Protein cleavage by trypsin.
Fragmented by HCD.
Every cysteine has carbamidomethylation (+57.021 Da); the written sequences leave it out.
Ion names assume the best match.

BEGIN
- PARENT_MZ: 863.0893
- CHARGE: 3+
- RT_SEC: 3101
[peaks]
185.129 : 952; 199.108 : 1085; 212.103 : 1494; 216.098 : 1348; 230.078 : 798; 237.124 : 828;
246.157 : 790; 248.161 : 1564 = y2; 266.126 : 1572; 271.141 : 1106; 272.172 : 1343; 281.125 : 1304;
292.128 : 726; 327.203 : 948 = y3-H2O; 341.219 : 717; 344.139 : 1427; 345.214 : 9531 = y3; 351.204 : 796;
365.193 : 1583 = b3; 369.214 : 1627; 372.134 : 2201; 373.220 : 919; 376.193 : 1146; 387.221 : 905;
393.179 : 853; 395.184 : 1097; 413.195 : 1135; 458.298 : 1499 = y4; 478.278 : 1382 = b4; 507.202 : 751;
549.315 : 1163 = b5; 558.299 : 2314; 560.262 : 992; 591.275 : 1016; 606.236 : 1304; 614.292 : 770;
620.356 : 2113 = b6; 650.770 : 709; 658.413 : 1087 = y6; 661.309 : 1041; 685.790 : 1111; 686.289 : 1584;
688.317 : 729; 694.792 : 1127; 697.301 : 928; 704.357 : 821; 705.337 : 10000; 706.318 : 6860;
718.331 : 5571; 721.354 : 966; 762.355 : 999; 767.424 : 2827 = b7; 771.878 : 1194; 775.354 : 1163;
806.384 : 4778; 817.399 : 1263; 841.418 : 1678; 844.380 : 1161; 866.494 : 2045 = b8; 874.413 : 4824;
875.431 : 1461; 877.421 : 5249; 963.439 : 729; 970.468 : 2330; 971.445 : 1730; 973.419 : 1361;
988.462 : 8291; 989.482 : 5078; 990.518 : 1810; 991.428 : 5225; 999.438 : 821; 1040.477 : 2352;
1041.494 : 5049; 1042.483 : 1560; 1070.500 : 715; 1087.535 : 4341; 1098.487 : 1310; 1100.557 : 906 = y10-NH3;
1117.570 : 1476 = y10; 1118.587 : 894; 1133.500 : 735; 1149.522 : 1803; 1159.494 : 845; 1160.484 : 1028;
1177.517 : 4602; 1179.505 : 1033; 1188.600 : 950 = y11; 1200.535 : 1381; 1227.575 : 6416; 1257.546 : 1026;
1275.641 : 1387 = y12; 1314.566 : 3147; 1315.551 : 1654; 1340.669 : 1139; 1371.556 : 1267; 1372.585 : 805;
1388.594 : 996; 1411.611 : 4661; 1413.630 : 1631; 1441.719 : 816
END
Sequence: LNHLAAFVNDGCSAQDSESLLPTK [99%]
Formula: C110H175N31O39S
Calculated monoisotopic mass: 2586.2384 Da
Precursor mass error: +3.0 ppm
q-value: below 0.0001
Stretches of unproven order: L1-H3, N9-C12, Q15-E18, S19-L20, T23-K24